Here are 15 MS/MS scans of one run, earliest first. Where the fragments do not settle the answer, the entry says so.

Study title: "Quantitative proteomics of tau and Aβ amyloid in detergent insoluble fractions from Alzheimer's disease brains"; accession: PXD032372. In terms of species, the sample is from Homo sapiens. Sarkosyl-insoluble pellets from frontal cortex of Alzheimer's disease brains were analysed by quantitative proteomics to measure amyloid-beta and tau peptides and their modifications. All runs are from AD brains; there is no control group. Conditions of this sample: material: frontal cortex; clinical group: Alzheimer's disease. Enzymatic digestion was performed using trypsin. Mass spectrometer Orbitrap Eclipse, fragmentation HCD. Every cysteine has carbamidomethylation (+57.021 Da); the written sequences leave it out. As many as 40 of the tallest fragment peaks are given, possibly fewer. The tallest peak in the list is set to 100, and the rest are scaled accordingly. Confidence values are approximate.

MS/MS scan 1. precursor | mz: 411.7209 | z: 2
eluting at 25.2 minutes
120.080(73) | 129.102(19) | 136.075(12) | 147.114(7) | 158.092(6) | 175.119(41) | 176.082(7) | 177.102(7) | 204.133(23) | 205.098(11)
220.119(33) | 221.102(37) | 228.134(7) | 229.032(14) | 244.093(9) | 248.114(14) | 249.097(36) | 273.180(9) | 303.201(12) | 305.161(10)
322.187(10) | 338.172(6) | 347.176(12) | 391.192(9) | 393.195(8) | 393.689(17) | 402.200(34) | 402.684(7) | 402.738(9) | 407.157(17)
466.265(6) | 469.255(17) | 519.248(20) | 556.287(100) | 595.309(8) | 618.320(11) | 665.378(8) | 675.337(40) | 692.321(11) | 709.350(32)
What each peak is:
m/z 147.11: y1+ +K
m/z 204.13: y2+ +G
m/z 303.20: y3+ +V
m/z 466.27: y4+ +Y
m/z 595.31: y5+ +E
m/z 709.35: y6+ +N
m/z 228.13: b2+ +IN
m/z 129.10: y1-H2O+
m/z 692.32: y6-NH3+
m/z 136.08: immonium Y
Best candidate: INEYVGK
Reliability: 99%
Modifications: none
Error: -1.3 ppm

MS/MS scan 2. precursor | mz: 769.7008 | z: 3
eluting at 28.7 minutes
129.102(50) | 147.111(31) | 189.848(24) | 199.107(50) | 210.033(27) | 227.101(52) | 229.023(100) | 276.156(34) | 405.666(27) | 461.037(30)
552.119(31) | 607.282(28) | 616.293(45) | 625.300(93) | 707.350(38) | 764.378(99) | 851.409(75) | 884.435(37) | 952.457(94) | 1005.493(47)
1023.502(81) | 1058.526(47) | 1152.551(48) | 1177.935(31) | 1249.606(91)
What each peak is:
m/z 147.11: y1+ +K
m/z 276.16: y2+ +E
m/z 707.35: y7+
m/z 764.38: y8+ +G
m/z 851.41: y9+ +S
m/z 952.46: y10+ +T
m/z 1023.50: y11+ +A
m/z 1152.55: y12+ +E
m/z 1249.61: y13+ +P
m/z 625.30: y13++
m/z 884.44: b8+
m/z 1058.53: b10+ +SS
m/z 129.10: y1-H2O+
m/z 1005.49: y11-H2O+
m/z 616.29: y13-H2O++
m/z 199.11: int PT
m/z 227.10: int PE
Best candidate: NEKPTQSVSSPEATSGSTGSVEK
Reliability: 90%
Modifications: none
Error: -2.9 ppm

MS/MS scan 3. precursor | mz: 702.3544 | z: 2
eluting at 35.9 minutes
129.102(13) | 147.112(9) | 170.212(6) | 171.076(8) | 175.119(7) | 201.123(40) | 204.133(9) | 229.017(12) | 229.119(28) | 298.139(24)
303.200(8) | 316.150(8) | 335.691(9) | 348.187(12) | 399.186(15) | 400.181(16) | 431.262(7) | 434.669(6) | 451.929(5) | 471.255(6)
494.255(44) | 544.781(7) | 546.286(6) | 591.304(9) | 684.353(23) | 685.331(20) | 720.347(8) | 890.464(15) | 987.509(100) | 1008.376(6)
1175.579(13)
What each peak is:
m/z 147.11: y1+ +K
m/z 204.13: y2+ +G
m/z 348.19: y4+ +SG
m/z 591.30: y6+ +KD
m/z 720.35: y7+ +E
m/z 890.46: y9+ +GL
m/z 987.51: y10+ +P
m/z 494.26: y10++
m/z 544.78: y11++ +T
m/z 1175.58: y12+ +S
m/z 229.12: b2+ +DL
m/z 316.15: b3+ +S
m/z 684.35: b7+
m/z 471.26: b9++ +EK
m/z 129.10: y1-H2O+
m/z 298.14: b3-H2O+
m/z 399.19: b4-H2O+
m/z 201.12: a2+
Best candidate: DLSTPGLEKDSGGK
Reliability: 99%
Modifications: none
Error: +0.2 ppm

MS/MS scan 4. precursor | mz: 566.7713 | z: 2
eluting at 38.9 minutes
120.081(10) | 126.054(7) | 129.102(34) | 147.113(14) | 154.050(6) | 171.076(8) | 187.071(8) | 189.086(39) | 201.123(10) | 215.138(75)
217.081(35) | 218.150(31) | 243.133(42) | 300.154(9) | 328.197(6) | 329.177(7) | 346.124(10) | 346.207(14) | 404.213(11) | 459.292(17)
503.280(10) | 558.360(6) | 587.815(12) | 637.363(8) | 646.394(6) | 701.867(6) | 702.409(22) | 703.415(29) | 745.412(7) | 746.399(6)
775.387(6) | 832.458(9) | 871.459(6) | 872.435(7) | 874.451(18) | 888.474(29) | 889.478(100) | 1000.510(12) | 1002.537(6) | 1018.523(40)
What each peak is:
m/z 775.39: y6+
m/z 888.47: y7+ +L
m/z 871.46: y7-NH3+
m/z 217.08: a2+
m/z 120.08: immonium F
Best candidate: DELTQSFHR
Reliability: 70%
Looks chimeric with: IEGEGSVLQAK, charge 2, m/z 565.80; its peaks: y1+ 147.11, y2+ 218.15, b2+ 243.13, b3+ 300.15, y3+ 346.21, y4+ 459.29, y5+ 558.36

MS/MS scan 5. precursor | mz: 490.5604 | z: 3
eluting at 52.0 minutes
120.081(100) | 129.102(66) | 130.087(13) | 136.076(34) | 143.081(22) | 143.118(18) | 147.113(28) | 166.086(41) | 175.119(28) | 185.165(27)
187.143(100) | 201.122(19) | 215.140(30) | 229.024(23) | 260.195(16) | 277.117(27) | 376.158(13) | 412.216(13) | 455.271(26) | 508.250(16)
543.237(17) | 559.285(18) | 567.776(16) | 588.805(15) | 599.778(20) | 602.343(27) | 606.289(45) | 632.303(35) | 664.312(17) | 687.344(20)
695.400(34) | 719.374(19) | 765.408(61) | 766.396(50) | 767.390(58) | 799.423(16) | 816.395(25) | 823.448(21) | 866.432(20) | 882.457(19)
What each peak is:
m/z 175.12: y1+ +R
m/z 543.24: y8++
m/z 599.78: y9++ +L
m/z 143.08: b2+ +AA
m/z 567.78: y9-CH4SO++
m/z 120.08: immonium F
Best candidate: AAELTDEDFM[Oxidation]RR
Reliability: 90%
Modifications: oxidation on M10
Error: -1.5 ppm

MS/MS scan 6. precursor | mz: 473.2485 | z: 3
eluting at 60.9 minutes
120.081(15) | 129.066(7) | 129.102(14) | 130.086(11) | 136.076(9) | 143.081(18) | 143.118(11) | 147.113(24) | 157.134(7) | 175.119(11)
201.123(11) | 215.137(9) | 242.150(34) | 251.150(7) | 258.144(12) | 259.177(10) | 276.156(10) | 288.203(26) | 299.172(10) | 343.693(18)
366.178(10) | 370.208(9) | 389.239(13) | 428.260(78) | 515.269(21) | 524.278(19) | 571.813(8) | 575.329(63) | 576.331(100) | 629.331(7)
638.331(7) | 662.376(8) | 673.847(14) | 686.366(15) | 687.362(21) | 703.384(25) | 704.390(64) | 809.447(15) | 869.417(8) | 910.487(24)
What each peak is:
m/z 147.11: y1+ +K
m/z 276.16: y2+ +E
m/z 389.24: y3+ +L
m/z 575.33: y5+ +SV
m/z 662.38: y6+ +S
m/z 809.45: y7+ +F
m/z 910.49: y8+ +T
m/z 524.28: y9++ +H
m/z 638.33: y11++ +DI
m/z 673.85: y12++ +A
m/z 143.08: b2+ +AA
m/z 129.10: y1-H2O+
m/z 130.09: y1-NH3+
m/z 258.14: y2-H2O+
m/z 515.27: y9-H2O++
m/z 571.81: y10-H2O++
m/z 629.33: y11-H2O++
m/z 366.18: int DIH
m/z 120.08: immonium F
Best candidate: AADIHTFSSVLEK
Reliability: 99%
Modifications: none
Error: -0.9 ppm

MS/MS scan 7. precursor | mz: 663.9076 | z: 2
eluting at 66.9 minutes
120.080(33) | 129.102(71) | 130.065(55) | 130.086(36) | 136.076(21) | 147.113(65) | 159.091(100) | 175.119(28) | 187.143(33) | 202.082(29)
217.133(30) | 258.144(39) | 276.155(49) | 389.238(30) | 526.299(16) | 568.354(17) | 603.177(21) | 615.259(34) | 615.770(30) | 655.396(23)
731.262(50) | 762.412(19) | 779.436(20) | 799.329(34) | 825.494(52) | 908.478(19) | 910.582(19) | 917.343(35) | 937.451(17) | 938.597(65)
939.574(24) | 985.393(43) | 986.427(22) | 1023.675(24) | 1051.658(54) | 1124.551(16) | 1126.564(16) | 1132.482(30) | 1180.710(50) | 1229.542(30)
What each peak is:
m/z 147.11: y1+ +K
m/z 276.16: y2+ +E
m/z 389.24: y3+ +L
m/z 568.35: b5+
m/z 825.49: b8+ +LSG
m/z 1051.66: b10+ +LL
m/z 1180.71: b11+ +E
m/z 129.10: y1-H2O+
m/z 130.09: y1-NH3+
m/z 258.14: y2-H2O+
m/z 655.40: precursor-NH3++
Best candidate: RVNVVLSGLLEK
Reliability: 90%
Modifications: none
Error: -1.8 ppm

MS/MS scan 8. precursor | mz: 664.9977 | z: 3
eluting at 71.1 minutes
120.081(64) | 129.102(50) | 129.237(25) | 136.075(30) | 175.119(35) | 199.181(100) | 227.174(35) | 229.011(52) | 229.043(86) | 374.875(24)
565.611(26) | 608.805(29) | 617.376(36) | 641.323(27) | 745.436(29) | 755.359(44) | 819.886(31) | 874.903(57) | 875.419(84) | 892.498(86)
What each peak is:
m/z 175.12: y1+ +R
m/z 617.38: y5+
m/z 745.44: y6+ +Q
m/z 892.50: y7+ +F
m/z 755.36: y12++
m/z 819.89: y13++ +E
m/z 227.17: b2+ +LL
m/z 874.90: y14-H2O++
m/z 199.18: a2+
m/z 120.08: immonium F
Best candidate: LLQEDNCDIFQNLSKR
Reliability: 90%
Modifications: only the fixed ones
Error: -1.1 ppm

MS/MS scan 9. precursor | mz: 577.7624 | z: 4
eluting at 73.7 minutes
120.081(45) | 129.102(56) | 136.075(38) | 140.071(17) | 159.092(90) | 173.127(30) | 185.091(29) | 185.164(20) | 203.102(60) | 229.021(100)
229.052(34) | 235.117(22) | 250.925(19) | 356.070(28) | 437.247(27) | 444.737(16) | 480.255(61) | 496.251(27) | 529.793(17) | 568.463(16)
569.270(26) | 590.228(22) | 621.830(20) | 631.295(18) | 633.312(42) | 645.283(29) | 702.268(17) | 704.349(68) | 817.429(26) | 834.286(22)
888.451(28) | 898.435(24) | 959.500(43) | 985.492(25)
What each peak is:
m/z 496.25: y4+
m/z 633.31: y5+ +H
m/z 704.35: y6+ +A
m/z 817.43: y7+ +I
m/z 888.45: y8+ +A
m/z 444.74: y8++
m/z 959.50: y9+ +A
m/z 480.26: y9++
m/z 529.79: y10++ +V
m/z 631.30: y16+++
m/z 702.27: b12-NH3++
m/z 203.10: a2+
m/z 136.08: immonium Y
m/z 159.09: immonium W
Best candidate: TEDAKDCDEWVAAIAHASYR
Reliability: 90%
Modifications: only the fixed ones
Error: -0.9 ppm

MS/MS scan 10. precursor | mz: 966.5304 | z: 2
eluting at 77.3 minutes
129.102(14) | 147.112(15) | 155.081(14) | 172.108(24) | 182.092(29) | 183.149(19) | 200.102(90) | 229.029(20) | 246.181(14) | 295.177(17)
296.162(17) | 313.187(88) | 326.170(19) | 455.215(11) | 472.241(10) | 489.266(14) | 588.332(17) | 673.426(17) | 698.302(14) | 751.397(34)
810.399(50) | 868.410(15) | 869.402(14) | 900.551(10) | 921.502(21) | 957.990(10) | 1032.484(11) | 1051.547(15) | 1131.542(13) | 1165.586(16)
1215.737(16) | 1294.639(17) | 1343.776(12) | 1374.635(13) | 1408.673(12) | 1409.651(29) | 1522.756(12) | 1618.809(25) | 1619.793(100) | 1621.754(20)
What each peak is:
m/z 147.11: y1+ +K
m/z 673.43: y6+
m/z 900.55: y8+ +QV
m/z 1215.74: y11+ +TTL
m/z 1343.78: y12+ +Q
m/z 129.10: y1-H2O+
Best candidate: FGQQQQTTLQVTVNVIK
Reliability: 90%
Modifications: none
Error: -0.7 ppm
Looks chimeric with: QAIPLDENEGIYVQDVK, charge 2, m/z 965.99; its peaks: b2+ 200.10, y2+ 246.18, b3+ 313.19, y4+ 489.27, y5+ 588.33, y6+ 751.40, y8+ 921.50

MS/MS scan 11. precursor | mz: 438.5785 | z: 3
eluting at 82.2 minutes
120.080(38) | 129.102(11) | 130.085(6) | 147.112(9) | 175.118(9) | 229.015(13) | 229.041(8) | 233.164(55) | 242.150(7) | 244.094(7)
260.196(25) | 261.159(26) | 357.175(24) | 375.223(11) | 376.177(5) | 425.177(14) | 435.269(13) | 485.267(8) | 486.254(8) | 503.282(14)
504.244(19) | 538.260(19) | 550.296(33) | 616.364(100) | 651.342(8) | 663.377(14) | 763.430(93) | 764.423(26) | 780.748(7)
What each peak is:
m/z 175.12: y1+ +R
m/z 435.27: y3+ +FI
m/z 550.30: y4+ +D
m/z 663.38: y5+ +L
m/z 425.18: b4+
m/z 538.26: b5+ +I
m/z 651.34: b6+ +I
m/z 764.42: b7+ +L
m/z 120.08: immonium F
Best candidate: SAHEIILDFIR
Reliability: 99%
Modifications: none
Error: -0.2 ppm

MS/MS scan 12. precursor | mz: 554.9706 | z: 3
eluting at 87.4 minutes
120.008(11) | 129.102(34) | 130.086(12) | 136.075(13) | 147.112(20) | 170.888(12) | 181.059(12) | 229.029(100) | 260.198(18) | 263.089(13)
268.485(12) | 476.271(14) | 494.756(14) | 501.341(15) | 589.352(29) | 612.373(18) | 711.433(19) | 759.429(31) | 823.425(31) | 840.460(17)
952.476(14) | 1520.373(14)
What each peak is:
m/z 147.11: y1+ +K
m/z 260.20: y2+ +I
m/z 476.27: y4+ +SE
m/z 589.35: y5+ +L
m/z 823.43: y7+ +SM[Oxidation]
m/z 952.48: y8+ +E
m/z 612.37: b5+
m/z 711.43: b6+ +V
m/z 129.10: y1-H2O+
m/z 130.09: y1-NH3+
m/z 759.43: y7-CH4SO+
Best candidate: KLELQVESM[Oxidation]LSEIK
Reliability: 99%
Modifications: oxidation on M9
Error: -0.6 ppm

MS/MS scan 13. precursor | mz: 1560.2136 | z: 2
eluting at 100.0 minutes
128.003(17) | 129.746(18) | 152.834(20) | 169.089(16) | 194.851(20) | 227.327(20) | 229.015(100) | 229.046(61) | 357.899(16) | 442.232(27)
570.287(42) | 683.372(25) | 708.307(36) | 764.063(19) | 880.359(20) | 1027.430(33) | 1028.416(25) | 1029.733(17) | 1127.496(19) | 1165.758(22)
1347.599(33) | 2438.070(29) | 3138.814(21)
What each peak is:
m/z 708.31: y6+
m/z 880.36: y8+ +GD
m/z 1027.43: y9+ +F
m/z 442.23: b5+
m/z 570.29: b6+ +Q
m/z 683.37: b7+ +I
Best candidate: ALADAQIPYSAVDQACVGYVFGDSTCGQR
Reliability: 60%

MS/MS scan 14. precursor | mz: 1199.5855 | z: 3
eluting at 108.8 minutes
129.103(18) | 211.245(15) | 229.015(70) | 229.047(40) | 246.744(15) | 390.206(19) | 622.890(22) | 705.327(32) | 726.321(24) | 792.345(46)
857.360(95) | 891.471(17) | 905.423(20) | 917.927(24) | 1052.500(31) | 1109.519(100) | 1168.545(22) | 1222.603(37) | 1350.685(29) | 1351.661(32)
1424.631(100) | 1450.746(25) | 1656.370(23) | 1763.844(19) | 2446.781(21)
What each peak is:
m/z 390.21: y3+ +QSR
m/z 705.33: y6+ +EAD
m/z 792.35: y7+ +S
m/z 905.42: y8+ +I
m/z 1052.50: y9+ +F
m/z 1109.52: y10+ +G
m/z 1222.60: y11+ +L
m/z 1350.69: y12+ +Q
m/z 726.32: b6+
m/z 857.36: b7+ +M
m/z 1424.63: b12+
m/z 917.93: b16++
Best candidate: HLSCDLMPNENIPELAAELVQLGFISEADQSR
Reliability: 90%
Modifications: only the fixed ones
Error: +1.7 ppm

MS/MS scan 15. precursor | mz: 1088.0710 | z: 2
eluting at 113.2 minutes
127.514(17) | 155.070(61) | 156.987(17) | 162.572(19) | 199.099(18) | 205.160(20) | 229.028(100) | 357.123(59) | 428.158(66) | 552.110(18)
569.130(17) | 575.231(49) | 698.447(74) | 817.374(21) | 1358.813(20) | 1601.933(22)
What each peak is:
m/z 698.45: y6+
m/z 1358.81: y12+
m/z 357.12: b3+ +[Gln->pyro-Glu]-QMN
m/z 428.16: b4+ +A
m/z 575.23: b5+ +F
Best candidate: [Gln->pyro-Glu]-QMNAFLEGFTELLPIDLIK
Reliability: 90%
Modifications: cyclisation to pyroglutamate on the N-terminus
Error: -2.7 ppm